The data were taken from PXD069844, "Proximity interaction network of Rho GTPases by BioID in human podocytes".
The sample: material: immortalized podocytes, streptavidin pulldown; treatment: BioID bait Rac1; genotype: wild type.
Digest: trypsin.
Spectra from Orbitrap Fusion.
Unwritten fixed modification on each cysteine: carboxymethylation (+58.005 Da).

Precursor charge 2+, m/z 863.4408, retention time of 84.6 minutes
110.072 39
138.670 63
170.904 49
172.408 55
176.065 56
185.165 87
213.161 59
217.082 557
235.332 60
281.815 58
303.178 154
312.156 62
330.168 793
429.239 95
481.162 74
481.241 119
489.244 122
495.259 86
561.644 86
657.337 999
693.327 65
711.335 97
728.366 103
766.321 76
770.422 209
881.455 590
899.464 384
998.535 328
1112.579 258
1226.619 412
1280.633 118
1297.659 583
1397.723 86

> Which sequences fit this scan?
SELVANNVT[+27.9949]LPAGEQR - 90%

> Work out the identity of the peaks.
y6+ 657.337
b3+ 330.168
y8-H2O+ 881.455
y12+ 1297.659
b2+ 217.082
y11+ 1226.619
y8+ 899.464
y9+ 998.535
y10+ 1112.579
y7+ 770.422
y2+ 303.178
y4+ 489.244
y12-NH3+ 1280.633
b7+ 728.366
b7-NH3+ 711.335
b4+ 429.239
int(LV-CO) 185.165
b3-H2O+ 312.156
int(LV) 213.161

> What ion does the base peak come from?
m/z 657.337 is identified as y6+, representing the last 6 residues (PAGEQR), charge 1+.

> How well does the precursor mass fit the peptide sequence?
That is an error of -1.3 ppm, since the calculated m/z is 863.4419.

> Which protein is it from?
Lamina-associated polypeptide 2, isoform alpha (TMPO, P42166), residues 18 to 33.

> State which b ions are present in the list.
b2, b3, b4 and b7.